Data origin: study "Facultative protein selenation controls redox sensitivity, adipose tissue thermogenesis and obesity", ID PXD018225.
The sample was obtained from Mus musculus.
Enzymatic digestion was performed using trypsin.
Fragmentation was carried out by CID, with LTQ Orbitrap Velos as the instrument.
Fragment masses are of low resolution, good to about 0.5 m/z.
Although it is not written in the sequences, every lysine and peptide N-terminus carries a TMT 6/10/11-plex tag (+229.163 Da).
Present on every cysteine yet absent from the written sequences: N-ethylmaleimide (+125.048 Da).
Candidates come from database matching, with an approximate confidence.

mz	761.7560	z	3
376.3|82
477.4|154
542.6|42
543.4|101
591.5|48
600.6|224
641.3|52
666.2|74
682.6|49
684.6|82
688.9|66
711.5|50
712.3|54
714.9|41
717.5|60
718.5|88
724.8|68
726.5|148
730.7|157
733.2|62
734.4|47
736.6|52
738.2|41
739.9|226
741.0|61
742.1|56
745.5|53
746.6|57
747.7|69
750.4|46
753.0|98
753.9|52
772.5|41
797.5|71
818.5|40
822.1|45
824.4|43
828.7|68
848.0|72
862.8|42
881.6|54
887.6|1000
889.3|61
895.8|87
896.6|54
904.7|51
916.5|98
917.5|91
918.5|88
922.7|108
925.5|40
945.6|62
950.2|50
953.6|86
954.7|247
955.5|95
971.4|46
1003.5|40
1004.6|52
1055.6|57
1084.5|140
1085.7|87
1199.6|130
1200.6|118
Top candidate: EALPALEMPVSPVTTTEIR
Posterior probability: 90%
Lower-ranked matches: nothing close
Formula: C98[13C]4H172N23[15N]O32S
Calculated monoisotopic mass: 2282.2395 Da
Mass error: +2.9 ppm
Intensity explained: 23%
Protein match: Twinkle mtDNA helicase (Twnk, Q8CIW5)
Location: 43-61
Species: Mus musculus
Precursor neutral mass: 2282.246 Da
Order taken from the database: E1-A5, P9-V10, P12-R19
Fragment ions: 477.4 = b7^2, 600.6 = y11^2, 684.6 = b11^2, 711.5 = b5, 730.7 = y13^2, 916.5 = y8, 953.6 = b7, 1003.5 = y9, 1084.5 = b8, 1085.7 = b8+i, 1199.6 = y11, 1200.6 = y11+i